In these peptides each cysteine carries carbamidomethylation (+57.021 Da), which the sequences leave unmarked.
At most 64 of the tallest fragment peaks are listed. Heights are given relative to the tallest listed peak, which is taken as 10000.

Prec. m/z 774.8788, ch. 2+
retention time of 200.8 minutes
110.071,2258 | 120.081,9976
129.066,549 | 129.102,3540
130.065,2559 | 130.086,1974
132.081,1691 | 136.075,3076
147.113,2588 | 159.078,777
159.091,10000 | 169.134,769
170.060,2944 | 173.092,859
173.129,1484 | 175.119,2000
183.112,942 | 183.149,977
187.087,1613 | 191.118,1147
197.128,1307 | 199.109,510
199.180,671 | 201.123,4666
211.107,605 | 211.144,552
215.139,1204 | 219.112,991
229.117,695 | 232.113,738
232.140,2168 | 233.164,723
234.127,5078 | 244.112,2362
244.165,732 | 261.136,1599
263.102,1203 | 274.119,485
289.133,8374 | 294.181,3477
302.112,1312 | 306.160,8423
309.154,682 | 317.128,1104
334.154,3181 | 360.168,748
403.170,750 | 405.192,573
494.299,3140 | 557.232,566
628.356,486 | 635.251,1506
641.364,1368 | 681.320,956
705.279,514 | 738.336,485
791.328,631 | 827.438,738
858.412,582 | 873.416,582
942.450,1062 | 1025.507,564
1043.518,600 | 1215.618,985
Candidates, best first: {"WFATTDWFSIFK": "very strong, 99%"}
Molecular formula: C79H101N15O18 | Mass error: -1.2 ppm | Bonds covered: 8 of 11 | Taxon: Schistosoma mansoni | Order not fixed by the main ion series: W1-F2, T5-D6, S9-I10
Fragment ions: y1 +K at 147.113, y2 +F at 294.181, y4 +SI at 494.299, y5 +F at 641.364, y6 +W at 827.438, y8 +TD at 1043.518, b2 +WF at 334.154, b3 +A at 405.192, y1-H2O at 129.102, y1-NH3 at 130.086, y8-H2O at 1025.507, a2 at 306.160, immonium F at 120.081, immonium W at 159.091

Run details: The material is from Schistosoma mansoni. Sample details: material: male head; time: adult, 45 days after mouse infection; sex: male. The sample was digested using trypsin.